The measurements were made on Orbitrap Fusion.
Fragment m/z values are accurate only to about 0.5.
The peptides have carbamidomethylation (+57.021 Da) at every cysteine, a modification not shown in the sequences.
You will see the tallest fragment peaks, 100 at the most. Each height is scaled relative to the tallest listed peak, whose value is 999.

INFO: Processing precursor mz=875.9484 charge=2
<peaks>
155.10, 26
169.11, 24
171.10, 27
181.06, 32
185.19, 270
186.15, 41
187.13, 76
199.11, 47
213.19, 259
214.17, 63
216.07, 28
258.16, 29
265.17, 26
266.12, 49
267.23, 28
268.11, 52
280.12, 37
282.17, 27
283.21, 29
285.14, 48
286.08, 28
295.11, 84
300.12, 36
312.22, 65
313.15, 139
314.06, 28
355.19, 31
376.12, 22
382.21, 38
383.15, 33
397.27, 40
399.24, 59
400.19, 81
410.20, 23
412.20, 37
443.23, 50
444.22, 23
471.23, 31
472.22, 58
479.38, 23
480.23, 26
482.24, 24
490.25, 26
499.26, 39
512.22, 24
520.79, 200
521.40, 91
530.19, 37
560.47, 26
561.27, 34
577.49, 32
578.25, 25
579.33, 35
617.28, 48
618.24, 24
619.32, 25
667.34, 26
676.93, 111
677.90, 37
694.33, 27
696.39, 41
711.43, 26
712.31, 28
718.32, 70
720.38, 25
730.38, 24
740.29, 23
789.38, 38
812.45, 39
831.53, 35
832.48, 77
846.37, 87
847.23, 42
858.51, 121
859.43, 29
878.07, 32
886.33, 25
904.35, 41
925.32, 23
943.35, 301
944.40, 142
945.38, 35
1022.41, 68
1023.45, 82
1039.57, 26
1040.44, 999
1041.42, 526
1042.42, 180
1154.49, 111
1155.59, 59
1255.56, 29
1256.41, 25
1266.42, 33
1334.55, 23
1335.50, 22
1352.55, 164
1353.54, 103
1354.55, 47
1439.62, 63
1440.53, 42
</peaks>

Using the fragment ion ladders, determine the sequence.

The precursor ion at m/z 875.9484 carries charge 2+, so its neutral mass is 1749.882 Da.

The y ions, taken from the C-terminus, build up from water plus a proton (19.018):
y 155.10: +136.08 = residues left unassigned
y 283.21: +128.11 = K/Q
y 443.23: +160.02 = C(+57.02)
y 530.19: +86.96 = S
y 617.28: +87.09 = S
y 718.32: +101.04 = T
y 789.38: +71.06 = A
y 846.37: +56.99 = G
y 943.35: +96.98 = P
y 1040.44: +97.09 = P
y 1154.49: +114.05 = N
y 1255.56: +101.07 = T
y 1352.55: +96.99 = P
y 1439.62: +87.07 = S
What is left from the last y ion to MH+: 311.27 = residues left unassigned

Series: b; read from: N-terminus; start: a proton (1.007):
b2 213.19: +212.18 = a gap, perhaps D + P, or L/I + V
b3 312.22: +99.03 = V
b4 399.24: +87.02 = S
b 711.43: +312.19 = a mass that would fit R + R

Reading, N- to C-terminus: <212.18>VSPTNPPGATSSC(K/Q)<136.08> (unresolved stretches are given as masses).

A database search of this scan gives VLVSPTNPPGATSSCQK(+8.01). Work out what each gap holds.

- VL: calculated 212.152, observed 212.18
- K(+8.01): calculated 136.109, observed 136.08
Calculated mass 1749.881 Da; observed 1749.882 Da.

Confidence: 99%
Explained peaks: 155.10 [y_1] | 185.19 [a_2] | 213.19 [b_2] | 265.17 [y_2-18] | 266.12 [y_2-17] | 283.21 [y_2] | 295.11 [b_3-17] | 312.22 [b_3] | 399.24 [b_4] | 443.23 [y_3] | 472.22 [y_9^2] | 520.79 [y_10^2] | 530.19 [y_4] | 579.33 [b_6-18] | 617.28 [y_5] | 618.24 [y_5 isotope] | 676.93 [y_13^2] | 694.33 [b_7-17] | 711.43 [b_7] | 718.32 [y_6] | 789.38 [y_7] | 846.37 [y_8] | 847.23 [y_8 isotope] | 925.32 [y_9-18] | 943.35 [y_9] | 944.40 [y_9 isotope] | 1022.41 [y_10-18] | 1023.45 [y_10-17] | 1040.44 [y_10] | 1041.42 [y_10 isotope] | 1154.49 [y_11] | 1155.59 [y_11 isotope] | 1255.56 [y_12] | 1256.41 [y_12 isotope] | 1334.55 [y_13-18] | 1352.55 [y_13] | 1353.54 [y_13 isotope] | 1439.62 [y_14] | 1440.53 [y_14 isotope]